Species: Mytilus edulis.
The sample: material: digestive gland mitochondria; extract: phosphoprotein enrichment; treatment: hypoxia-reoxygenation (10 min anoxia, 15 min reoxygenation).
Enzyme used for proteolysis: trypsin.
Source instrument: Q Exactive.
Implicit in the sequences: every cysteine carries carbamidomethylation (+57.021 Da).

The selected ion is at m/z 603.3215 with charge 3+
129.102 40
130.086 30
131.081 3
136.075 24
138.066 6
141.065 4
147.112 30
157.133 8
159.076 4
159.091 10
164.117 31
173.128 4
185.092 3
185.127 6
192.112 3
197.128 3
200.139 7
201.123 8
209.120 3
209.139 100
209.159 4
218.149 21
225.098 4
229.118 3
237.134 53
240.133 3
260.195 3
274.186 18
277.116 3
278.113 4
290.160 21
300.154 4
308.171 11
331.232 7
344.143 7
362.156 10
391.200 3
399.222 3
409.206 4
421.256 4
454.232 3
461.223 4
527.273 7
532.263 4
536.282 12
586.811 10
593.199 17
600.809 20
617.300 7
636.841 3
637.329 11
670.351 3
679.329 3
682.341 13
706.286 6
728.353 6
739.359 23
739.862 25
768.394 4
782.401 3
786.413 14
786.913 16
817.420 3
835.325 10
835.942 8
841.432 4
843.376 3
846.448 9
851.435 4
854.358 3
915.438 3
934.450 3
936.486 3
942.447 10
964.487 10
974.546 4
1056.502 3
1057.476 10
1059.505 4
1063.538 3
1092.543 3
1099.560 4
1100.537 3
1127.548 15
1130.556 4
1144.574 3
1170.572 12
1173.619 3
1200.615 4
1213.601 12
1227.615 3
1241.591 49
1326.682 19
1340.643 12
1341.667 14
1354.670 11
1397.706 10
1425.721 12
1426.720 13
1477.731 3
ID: HVALDVDRFFYNLAK
Match probability: 99%
Chemical formula: C85H126N22O22; Precursor error: +0.5 ppm; Explained intensity: 52%; Cleavages seen: 12 of 14; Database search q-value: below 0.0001; Precursor neutral mass: 1806.943 Da; Order not fixed by the main ion series: D7-F9
Peaks accounted for: 147.112 y1 +K | 218.149 y2 +A | 331.232 y3 +L | 1173.619 y9 | 636.841 y10++ +V | 786.413 y13++ +ALD | 835.942 y14++ +V | 237.134 b2 +HV | 308.171 b3 +A | 421.256 b4 +L | 536.282 b5 +D | 527.273 b9++ | 1200.615 b10 +F | 600.809 b10++ | 682.341 b11++ +Y | 1477.731 b12 +N | 739.359 b12++ | 129.102 y1-H2O | 130.086 y1-NH3 | 200.139 y2-H2O | 201.123 y2-NH3 | 290.160 b3-H2O | 209.139 a2 | 157.133 internal AL-CO | 185.127 internal AL | 229.118 internal LD | 278.113 internal YN | 300.154 internal ALD | 399.222 internal VALD | 136.075 immonium Y | 739.862 b12++ iso1 | 786.913 y13++ iso1